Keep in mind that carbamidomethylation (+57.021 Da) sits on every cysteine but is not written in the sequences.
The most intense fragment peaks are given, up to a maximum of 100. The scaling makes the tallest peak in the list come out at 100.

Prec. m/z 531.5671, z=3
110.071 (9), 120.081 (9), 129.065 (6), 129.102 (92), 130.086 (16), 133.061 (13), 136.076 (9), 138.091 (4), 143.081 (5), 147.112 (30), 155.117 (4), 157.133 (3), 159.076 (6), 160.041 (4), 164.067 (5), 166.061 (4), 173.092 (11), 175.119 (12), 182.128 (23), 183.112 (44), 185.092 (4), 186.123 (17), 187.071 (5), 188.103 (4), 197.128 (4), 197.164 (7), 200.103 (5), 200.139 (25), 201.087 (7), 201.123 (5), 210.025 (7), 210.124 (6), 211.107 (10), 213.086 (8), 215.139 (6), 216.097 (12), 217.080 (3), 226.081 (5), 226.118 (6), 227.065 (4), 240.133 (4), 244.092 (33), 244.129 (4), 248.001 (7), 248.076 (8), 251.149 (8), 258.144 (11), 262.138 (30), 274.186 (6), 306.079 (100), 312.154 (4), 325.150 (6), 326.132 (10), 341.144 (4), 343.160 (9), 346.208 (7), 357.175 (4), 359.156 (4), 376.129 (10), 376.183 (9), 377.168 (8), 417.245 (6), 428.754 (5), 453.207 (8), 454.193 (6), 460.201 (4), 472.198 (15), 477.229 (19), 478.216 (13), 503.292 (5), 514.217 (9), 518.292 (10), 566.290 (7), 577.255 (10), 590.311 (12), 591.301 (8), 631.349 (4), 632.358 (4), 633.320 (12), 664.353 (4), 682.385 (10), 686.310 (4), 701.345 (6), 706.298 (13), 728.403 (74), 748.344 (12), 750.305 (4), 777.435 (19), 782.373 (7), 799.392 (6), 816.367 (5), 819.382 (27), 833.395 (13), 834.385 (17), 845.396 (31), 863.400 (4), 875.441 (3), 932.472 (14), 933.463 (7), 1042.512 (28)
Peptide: NTDQASMPDN(deam)TAAQK (90%)
PTMs: deamidation on N10 | Elemental formula: C62H101N19O28S | Mass error: +0.7 ppm | Bonds covered: 9 of 14 | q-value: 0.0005 | Order not shown by the fragments: N1-T2, D3-M7
Annotation: 129.102: y1-18; 130.086: y1-17; 138.091: y2^2; 147.112: y1; 188.103: a2; 216.097: b2; 258.144: y2-17; 346.208: y3; 417.245: y4; 518.292: y5; 633.320: y6; 748.344: y7; 845.396: y8

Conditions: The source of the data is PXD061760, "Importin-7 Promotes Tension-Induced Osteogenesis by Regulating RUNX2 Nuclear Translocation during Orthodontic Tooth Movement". The analysed material came from Rattus norvegicus. Recorded for this sample: material: bone marrow mesenchymal stem cells (lysate); pull-down: anti-IPO7 antibody; extract: immunoprecipitate. Digestion was done with trypsin. Data were collected on Q Exactive. Multiply charged fragments may be listed at their singly charged m/z, since the data were charge-deconvoluted.